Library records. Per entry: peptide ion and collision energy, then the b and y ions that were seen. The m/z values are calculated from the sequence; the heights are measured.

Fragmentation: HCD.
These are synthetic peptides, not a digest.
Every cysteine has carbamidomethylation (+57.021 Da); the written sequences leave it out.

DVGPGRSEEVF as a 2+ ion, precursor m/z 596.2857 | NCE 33
166.0863 93 y1+
215.1026 30 b2+
265.1547 23 y2+
272.1241 7 b3+
369.1768 1 b4+
383.6901 4 y6++
460.7273 8 y8++
464.2120 10 b9++
489.2380 4 y9++
582.2994 3 b6+
669.3315 2 b7+
766.3730 2 y6+
798.3741 10 b8+
823.3945 4 y7+
920.4472 17 y8+
927.4166 100 b9+
977.4687 55 y9+
1026.4851 29 b10+

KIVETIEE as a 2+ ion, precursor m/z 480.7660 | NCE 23
148.0604 97 y1+
242.1863 5 b2+
277.1030 39 y2+
341.2547 17 b3+
390.1871 5 y3+
470.2973 15 b4+
571.3450 38 b5+
620.2773 8 y5+
684.4291 99 b6+
813.4716 100 b7+

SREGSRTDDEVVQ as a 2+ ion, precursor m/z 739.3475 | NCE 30
147.0764 25 y1+
246.1448 12 y2+
445.2097 50 b8++
502.7232 100 b9++
567.2445 25 b10++
616.7787 25 b11++
666.3129 50 b12++

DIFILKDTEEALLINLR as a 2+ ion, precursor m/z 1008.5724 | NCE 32
175.1190 10 y1+
229.1183 32 b2+
288.2030 3 y2+
376.1867 100 b3+
402.2459 11 y3+
489.2708 37 b4+
515.3300 9 y4+
602.3548 5 b5+
628.4141 11 y5+
707.8986 18 y12++
741.4981 8 y6+
764.4407 14 y13++
812.5353 11 y7+
820.9827 6 y14++
845.4767 6 b7+
894.5169 13 y15++
941.5778 15 y8+
946.5244 2 b8+
1070.6205 11 y9+
1171.6681 27 y10+
1275.6467 3 b11+
1286.6951 46 y11+
1414.7900 27 y12+
1527.8740 10 y13+

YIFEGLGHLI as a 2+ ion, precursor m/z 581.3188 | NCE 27
132.1019 2 y1+
245.1860 2 y2+
277.1547 41 b2+
382.2449 6 y3+
424.2231 5 b3+
439.2664 9 y4+
443.2451 7 y8++
459.2294 2 b8++
552.3504 3 y5+
553.2657 2 b4+
609.3719 32 y6+
738.4145 16 y7+
885.4828 100 y8+
917.4516 2 b8+
998.5670 6 y9+

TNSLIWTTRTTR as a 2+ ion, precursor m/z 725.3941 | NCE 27
175.1190 100 y1+
216.0979 43 b2+
276.1666 14 y2+
303.1299 54 b3+
377.2143 27 y3+
416.2140 65 b4+
461.2487 17 y7++
517.7907 21 y8++
529.2980 32 b5+
574.3328 13 y9++
617.8488 35 y10++
674.8702 25 y11++
715.3774 10 b6+
735.4108 19 y6+
921.4901 48 y7+
1034.5741 13 y8+
1073.5739 16 b9+
1275.6692 71 b11+

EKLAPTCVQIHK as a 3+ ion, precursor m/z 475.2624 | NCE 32
147.1128 19 y1+
258.1448 7 b2+
263.1608 1 y4++
284.1717 43 y2+
312.6950 5 y5++
371.2289 10 b3+
392.7104 8 y6++
397.2558 19 y3+
442.2660 14 b4+
443.2342 8 y7++
491.7606 100 y8++
525.3143 29 y4+
527.2791 24 y9++
539.3188 3 b5+
583.8212 3 y10++
624.3828 44 y5+
640.3665 4 b6+
784.4134 41 y6+
800.3971 3 b7+
885.4611 24 y7+
899.4655 1 b8+
982.5139 16 y8+
1053.5510 1 y9+

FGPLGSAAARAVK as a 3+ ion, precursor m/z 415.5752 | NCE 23
147.1128 5 y1+
205.0972 28 b2+
302.1499 5 b3+
387.2350 12 y8++
415.2340 5 b4+
415.7458 65 y9++
472.2878 23 y10++
520.8142 100 y11++
549.3250 93 y12++
830.4843 5 y9+

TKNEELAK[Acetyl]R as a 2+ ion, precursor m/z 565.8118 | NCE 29
175.1190 6 y1+
230.1499 31 b2+
344.1928 10 b3+
345.2245 5 y2+
416.2616 14 y3+
473.2354 4 b4+
515.2880 16 y8++
529.3456 18 y4+
602.2780 3 b5+
658.3882 22 y5+
715.3621 3 b6+
786.3992 2 b7+
787.4308 25 y6+
901.4738 100 y7+
956.5048 2 b8+

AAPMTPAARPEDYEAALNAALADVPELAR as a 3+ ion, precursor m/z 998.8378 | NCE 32
143.0815 4 b2+
175.1190 13 y1+
240.1343 12 b3+
246.1561 6 y2+
293.1714 1 y5++
359.2401 10 y3+
371.1747 3 b4+
472.2224 15 b5+
488.2827 2 y4+
585.3355 72 y5+
640.3123 2 b7+
684.4039 92 y6+
750.8430 41 b14++
786.3616 23 b15++
799.4308 67 y7+
821.8801 16 b16++
867.4506 5 b9+
870.4680 100 y8+
878.4222 6 b17++
935.4436 12 b18++
951.4838 2 y18++
970.9622 21 b19++
983.5520 73 y9+
1006.4807 3 b20++
1054.5891 67 y10+
1093.5459 1 b11+
1125.6262 30 y11+
1142.5820 1 y21++
1208.5729 5 b12+
1213.6191 1 y23++
1239.6692 40 y12+
1254.1154 7 b25++
1262.1455 23 y24++
1312.6694 5 y25++
1352.7533 9 y13+
1371.6361 2 b13+
1378.1896 2 y26++
1423.7904 3 y14+
1426.7159 3 y27++
1494.8275 2 y15+
1500.6787 14 b14+
1571.7158 6 b15+
1642.7529 7 b16+
1755.8370 5 b17+
1940.9171 2 b19+

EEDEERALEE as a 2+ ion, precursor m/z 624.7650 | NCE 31
148.0604 50 y1+
259.0925 100 b2+
277.1030 17 y2+
374.1194 4 b3+
617.3253 18 y5+
746.3679 26 y6+
788.3057 5 b6+
859.3428 12 b7+
875.4105 12 y7+
972.4269 36 b8+
990.4374 63 y8+
1101.4695 17 b9+
1119.4800 4 y9+

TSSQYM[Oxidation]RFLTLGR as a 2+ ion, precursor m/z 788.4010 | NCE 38
175.1190 100 y1+
189.0870 43 b2+
232.1404 27 y2+
345.2245 27 y3+
404.1776 8 b4+
431.7665 19 y7++
446.2722 35 y4+
559.3562 35 y5+
567.2409 8 b5+
706.4246 65 y6+
870.3774 7 b7+

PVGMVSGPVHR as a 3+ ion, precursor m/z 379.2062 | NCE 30
156.5926 3 y2++
175.1190 36 y1+
197.1284 15 b2+
254.1499 35 b3+
254.6532 37 y4++
283.1639 21 y5++
312.1779 45 y2+
326.6799 11 y6++
376.2141 5 y7++
385.1904 39 b4+
411.2463 41 y3+
470.2451 3 y9++
484.2588 9 b5+
508.2990 46 y4+
565.3205 57 y5+
628.3123 6 b7+
652.3525 100 y6+
751.4210 30 y7+
882.4614 2 y8+
939.4829 7 y9+